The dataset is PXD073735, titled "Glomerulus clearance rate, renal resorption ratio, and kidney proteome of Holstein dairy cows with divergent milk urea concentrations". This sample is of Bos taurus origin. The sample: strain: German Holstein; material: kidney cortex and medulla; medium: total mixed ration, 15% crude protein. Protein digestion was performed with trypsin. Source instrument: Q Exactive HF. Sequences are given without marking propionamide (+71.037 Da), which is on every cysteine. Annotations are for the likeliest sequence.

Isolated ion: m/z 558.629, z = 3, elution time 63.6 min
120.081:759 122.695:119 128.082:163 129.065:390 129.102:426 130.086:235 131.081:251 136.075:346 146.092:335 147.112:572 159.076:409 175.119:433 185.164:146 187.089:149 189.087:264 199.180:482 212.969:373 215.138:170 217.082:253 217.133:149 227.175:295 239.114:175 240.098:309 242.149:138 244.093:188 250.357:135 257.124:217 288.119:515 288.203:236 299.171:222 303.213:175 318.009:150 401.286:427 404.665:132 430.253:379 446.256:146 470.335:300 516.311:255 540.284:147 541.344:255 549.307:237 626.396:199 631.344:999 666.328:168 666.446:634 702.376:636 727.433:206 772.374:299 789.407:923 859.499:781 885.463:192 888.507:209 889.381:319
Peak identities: y1 = 175.12, a2 = 189.09, b2 = 217.08, y2 = 288.20, y3 = 401.29, y4 = 516.31, y5 = 631.34, y6 = 702.38, b7 = 772.37, y7 = 789.41, b8 = 885.46
Best candidate: SEQKVEALSADDILR
Confidence in the match: firm, 99%
Formula: C70H120N20O27
Matched intensity: 29%
Cleavages seen: 9 of 14
Source protein: Dysferlin (DYSF, A6QQP7)
Location: 570-584
Precursor neutral mass: 1672.865 Da